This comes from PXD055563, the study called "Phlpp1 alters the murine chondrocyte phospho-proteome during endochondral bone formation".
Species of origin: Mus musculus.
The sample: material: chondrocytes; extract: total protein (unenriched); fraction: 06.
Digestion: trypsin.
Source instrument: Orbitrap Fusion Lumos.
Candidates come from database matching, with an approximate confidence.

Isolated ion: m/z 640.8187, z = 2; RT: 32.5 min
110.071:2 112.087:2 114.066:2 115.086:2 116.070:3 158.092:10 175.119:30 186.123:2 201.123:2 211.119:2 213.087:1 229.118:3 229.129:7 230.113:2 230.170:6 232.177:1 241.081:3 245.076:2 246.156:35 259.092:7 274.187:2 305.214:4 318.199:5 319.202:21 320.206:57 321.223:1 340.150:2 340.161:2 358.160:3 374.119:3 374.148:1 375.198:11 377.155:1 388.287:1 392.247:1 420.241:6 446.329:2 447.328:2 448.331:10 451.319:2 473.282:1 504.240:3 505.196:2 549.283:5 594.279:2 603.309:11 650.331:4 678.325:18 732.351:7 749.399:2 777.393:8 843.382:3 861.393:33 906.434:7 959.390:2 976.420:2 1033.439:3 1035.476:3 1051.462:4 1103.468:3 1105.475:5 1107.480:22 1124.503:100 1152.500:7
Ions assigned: 112.09 [immonium R-NH3], 158.09 [y1-NH3+], 175.12 [y1+], 229.13 [y2-NH3+], 246.16 [y2+], 305.21 [tag ion], 340.15 [EEV-H2O internal], 358.16 [EEV internal], 375.20 [y3+], 392.25 [a1+], 420.24 [b1+], 504.24 [y4+], 549.28 [b2+], 603.31 [y5+], 650.33 [a3+], 678.33 [b3+], 732.35 [y6+], 749.40 [a4+], 777.39 [b4+], 843.38 [y7-H2O+], 861.39 [y7+], 906.43 [b5+], 1035.48 [b6+]
Best candidate: (tmtpro)-DEEVEEAR
P(correct): 99%
Formula: C46[13C]7H86N12[15N]2O22 | Protein match: Unconventional myosin-XVIIIa (Myo18a, Q9JMH9) | Residues: 1590-1597